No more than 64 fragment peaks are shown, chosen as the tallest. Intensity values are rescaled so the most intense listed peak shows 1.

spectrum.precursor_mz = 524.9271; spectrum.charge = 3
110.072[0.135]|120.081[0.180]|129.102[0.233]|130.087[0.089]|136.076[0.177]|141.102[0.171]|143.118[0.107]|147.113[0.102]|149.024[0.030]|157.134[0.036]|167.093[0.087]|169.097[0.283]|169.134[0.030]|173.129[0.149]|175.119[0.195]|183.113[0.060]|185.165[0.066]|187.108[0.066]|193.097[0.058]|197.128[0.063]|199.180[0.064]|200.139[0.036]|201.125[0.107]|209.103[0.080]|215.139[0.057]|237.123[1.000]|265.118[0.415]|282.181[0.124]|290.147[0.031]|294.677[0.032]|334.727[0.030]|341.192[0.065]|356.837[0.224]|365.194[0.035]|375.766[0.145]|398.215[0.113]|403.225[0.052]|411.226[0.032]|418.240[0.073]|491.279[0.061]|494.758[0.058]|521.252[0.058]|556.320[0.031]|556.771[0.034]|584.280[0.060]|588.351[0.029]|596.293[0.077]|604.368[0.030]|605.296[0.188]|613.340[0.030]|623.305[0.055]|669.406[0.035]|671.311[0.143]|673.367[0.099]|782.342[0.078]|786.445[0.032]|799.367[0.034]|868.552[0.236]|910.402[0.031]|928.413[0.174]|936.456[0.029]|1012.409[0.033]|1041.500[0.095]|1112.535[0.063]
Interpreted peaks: 147.113 y(1) +K; 341.192 y(2) +H[Carbamidomethyl]; 398.215 y(3) +G; 584.280 y(5) +AD; 671.311 y(6) +S; 799.367 y(7) +Q; 928.413 y(8) +E; 1041.500 y(9) +L; 521.252 y(9)++; 1112.535 y(10) +A; 556.771 y(10)++; 605.296 y(11)++ +P; 265.118 b(2) +TY; 129.102 y(1)-H2O; 130.087 y(1)-NH3; 782.342 y(7)-NH3; 910.402 y(8)-H2O; 596.293 y(11)-H2O++; 237.123 a(2); 141.102 internal-PA-CO; 169.097 internal-PA; 169.134 internal-VP-CO; 197.128 internal-VP; 282.181 internal-PAL; 411.226 internal-PALE; 110.072 imm. H; 136.076 imm. Y
Matches: {"TYVPALEQSADGH[Carbamidomethyl]K": "strong"}
Mods: carbamidomethylation on H13 | Intensity explained: 60% | Cleavages seen: 11 of 13 | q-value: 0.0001 | Protein's organism: Homo sapiens | Residues the ladder does not order: T1-Y2, A10-D11

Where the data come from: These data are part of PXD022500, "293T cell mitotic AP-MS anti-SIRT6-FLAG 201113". organism=Homo sapiens. The sample: strain: HEK293T; material: cells; treatment: paclitaxel (mitotic arrest); time: mitosis; medium: DMEM with 10% fetal bovine serum; extract: anti-FLAG immunoprecipitation, in-gel digest. The protease here was trypsin. The mass spectrometer used was Q Exactive HF, with HCD as the fragmentation method.